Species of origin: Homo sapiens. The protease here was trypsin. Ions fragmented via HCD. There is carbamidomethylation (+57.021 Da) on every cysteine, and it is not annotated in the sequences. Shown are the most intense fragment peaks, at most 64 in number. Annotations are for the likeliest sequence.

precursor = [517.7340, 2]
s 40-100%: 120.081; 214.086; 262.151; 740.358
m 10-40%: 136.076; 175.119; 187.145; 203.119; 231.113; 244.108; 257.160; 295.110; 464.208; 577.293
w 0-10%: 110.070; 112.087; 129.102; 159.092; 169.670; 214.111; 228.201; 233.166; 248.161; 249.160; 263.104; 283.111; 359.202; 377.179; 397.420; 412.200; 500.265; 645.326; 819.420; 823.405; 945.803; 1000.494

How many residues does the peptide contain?
It contains 8 residues.

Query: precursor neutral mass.
1033.453 Da [(m/z − 1.00728) × 2].

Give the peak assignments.
y1+ +R 175.119; y2+ +S 262.151; y3+ +D 377.179; y4+ +S 464.208; y5+ +L 577.293; y6+ +Y 740.358; b2+ +FM[Oxidation] 295.110; b2-CH4SO+ 231.113; imm. R-NH3 112.087; imm. F 120.081; imm. Y 136.076

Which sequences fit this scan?
FM[Oxidation]YLSDSR
Est. probability: 0.99
Competing matches: none